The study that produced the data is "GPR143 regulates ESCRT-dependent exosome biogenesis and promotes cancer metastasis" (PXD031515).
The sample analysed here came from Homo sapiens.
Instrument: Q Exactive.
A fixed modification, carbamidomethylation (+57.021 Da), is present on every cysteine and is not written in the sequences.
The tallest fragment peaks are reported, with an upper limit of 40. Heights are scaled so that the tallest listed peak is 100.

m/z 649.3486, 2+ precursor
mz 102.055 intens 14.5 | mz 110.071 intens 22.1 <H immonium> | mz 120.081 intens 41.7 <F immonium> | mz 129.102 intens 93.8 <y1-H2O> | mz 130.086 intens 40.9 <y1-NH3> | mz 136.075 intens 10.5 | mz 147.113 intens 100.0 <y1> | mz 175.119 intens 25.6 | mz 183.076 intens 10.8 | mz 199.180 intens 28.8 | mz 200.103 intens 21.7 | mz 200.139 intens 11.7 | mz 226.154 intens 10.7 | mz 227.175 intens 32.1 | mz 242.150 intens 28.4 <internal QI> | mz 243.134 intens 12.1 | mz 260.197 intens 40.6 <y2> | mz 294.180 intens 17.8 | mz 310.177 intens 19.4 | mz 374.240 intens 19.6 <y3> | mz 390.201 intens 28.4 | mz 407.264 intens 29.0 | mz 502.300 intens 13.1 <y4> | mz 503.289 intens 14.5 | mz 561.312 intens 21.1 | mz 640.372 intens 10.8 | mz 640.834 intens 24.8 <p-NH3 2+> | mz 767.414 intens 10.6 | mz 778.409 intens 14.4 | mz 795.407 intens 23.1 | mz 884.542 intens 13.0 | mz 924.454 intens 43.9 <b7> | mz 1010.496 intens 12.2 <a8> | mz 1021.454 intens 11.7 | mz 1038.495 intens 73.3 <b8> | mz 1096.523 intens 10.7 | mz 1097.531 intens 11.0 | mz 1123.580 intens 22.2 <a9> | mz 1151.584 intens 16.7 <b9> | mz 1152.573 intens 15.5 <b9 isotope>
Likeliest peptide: [+42.0106]-HLDQIFQNLK (prob. 99%)
Modifications: acetylation on the N-terminus | Error: +0.0 ppm | Share of listed intensity explained: 60% | Backbone bonds with an ion: 4 of 9 | Taxon: Homo sapiens | Order taken from the database: H1-F6